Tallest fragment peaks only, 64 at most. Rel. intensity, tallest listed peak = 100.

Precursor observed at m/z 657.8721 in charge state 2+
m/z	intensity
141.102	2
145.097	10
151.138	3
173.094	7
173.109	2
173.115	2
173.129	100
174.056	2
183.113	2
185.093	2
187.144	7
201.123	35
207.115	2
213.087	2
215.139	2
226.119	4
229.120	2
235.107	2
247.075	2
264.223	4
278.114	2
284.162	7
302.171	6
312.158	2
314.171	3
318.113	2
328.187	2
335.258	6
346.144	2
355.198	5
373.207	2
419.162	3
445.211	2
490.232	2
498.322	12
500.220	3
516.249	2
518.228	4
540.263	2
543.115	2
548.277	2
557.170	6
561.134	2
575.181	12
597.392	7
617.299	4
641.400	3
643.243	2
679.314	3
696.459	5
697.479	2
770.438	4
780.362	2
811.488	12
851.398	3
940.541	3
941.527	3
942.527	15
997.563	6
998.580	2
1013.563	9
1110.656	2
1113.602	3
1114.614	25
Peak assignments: y1 = 151.138, y2 = 264.223, y3 = 335.258, y4 = 498.322, y5 = 597.392, y6 = 696.459, y7 = 811.488, y8 = 942.527, y9 = 1013.563, y10 = 1114.614, b2 = 201.123, b3 = 302.171, b4 = 373.207, b2-H2O = 183.113, b3-H2O = 284.162, b4-H2O = 355.198, a2 = 173.129, internal YA-CO = 207.115, internal YA = 235.107, internal MD = 247.075, internal DVV = 314.171, internal AMD = 318.113, internal MDV = 346.144, internal TAMD = 419.162, internal MDVV = 445.211
Proposed peptides:
#1 TVTAMDVVYALK[+4.0251]: 99%
Mods: a SILAC label on K12
Theoretical neutral mass: 1313.7203 Da
Mass error: +7.1 ppm
Matched intensity: 68%
From protein: Histone H4 (H4C1, P62805)
Residues: 81-92

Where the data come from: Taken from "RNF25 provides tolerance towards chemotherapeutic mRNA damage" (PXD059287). Origin (species): Homo sapiens. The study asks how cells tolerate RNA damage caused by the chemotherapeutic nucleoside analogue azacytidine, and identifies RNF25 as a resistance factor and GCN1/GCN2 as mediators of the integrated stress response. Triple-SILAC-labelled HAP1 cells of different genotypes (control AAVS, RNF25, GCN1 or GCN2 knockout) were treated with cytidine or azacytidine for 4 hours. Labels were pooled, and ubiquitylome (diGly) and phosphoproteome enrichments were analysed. Recorded for this sample: strain: HAP1; material: cells; dose: 5 µM; time: 4 hours; extract: diGly (ubiquitin remnant) peptide enrichment. Digested with trypsin. Instrument used: Q Exactive Plus. Fragmentation used: HCD.